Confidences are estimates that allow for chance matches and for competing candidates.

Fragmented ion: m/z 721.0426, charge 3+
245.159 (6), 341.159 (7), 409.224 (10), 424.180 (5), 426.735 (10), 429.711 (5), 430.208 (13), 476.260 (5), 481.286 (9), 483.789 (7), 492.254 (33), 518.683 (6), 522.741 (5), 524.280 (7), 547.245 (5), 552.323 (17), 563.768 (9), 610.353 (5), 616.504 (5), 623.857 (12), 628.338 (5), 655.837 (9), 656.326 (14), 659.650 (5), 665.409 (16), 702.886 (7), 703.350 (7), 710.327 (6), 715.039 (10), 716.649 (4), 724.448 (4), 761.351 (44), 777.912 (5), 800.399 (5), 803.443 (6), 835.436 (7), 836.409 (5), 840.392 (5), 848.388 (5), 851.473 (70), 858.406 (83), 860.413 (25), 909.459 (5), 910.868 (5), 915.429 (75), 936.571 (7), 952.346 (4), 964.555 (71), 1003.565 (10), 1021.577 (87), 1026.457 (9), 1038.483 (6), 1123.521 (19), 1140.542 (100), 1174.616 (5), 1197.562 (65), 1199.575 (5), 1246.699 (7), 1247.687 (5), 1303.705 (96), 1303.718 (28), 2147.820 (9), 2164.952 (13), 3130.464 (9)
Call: RGLPGALGEIGPQGPPGDP[Oxidation]GFR (favoured)
Explained peaks:
* 1140.542 = y11
* 1021.577 = b11
* 858.406 = y8
* 915.429 = y9
* 964.555 = b10
* 851.473 = b9
* 1197.562 = y12
* 761.351 = y7
* 492.254 = y4
* 1303.718 = b14
* 860.413 = y18-H2O^2
* 1123.521 = y11-NH3
* 552.323 = b6
* 665.409 = b7
* 623.857 = b13^2
* 715.039 = parent-H2O^3
* 1003.565 = b11-H2O
* 481.286 = b5
* 1026.457 = y10-NH3
* 655.837 = y13^2
* 1246.699 = b13
* 835.436 = b18^2
* 429.711 = y8^2
* 909.459 = y19-NH3^2
* 777.912 = b17^2
* 840.392 = y8-H2O

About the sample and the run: Sample from Mus musculus. The sample: material: sperm from caudal epididymis; time: 8 weeks old; multiplexed genotypes: Tmem232 knockout and wild type. Proteins were digested with trypsin. The mass spectrometer used for acquisition was timsTOF Pro. Note that fragments of known charge are reported as if singly charged.